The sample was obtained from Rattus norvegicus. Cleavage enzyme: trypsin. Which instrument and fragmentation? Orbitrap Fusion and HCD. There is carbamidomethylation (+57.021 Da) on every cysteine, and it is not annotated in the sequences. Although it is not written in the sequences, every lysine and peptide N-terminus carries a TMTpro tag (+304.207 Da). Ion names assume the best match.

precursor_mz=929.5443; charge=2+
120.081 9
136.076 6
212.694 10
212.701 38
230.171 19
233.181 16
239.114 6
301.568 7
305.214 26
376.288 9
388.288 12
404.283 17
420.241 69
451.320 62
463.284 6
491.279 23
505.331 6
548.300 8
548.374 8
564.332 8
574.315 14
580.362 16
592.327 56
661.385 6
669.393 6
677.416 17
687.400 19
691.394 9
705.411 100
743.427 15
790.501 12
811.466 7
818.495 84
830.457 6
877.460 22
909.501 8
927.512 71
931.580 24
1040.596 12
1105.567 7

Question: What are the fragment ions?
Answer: {"y1+ +K": 451.320, "y2+ +E": 580.362, "y3+ +Y": 743.427, "y4+ +S": 830.457, "y5+ +P": 927.512, "y6+ +L": 1040.596, "b1+ +D": 420.241, "b2+ +A": 491.279, "b3+ +T": 592.327, "b4+ +L": 705.411, "b5+ +L": 818.495, "b6+ +L": 931.580, "y5-H2O+": 909.501, "b3-H2O+": 574.315, "b4-H2O+": 687.400, "a2+": 463.284, "a3+": 564.332, "a4+": 677.416, "a5+": 790.501, "immonium Y": 136.076, "intact tag": 305.214}

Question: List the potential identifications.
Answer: DATLLLPSYEK
Estimated confidence: confident, 99%
Other candidates: -

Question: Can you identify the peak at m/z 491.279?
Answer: What appears at m/z 491.279 is b2+, namely the first 2 residues (DA), charge 1+.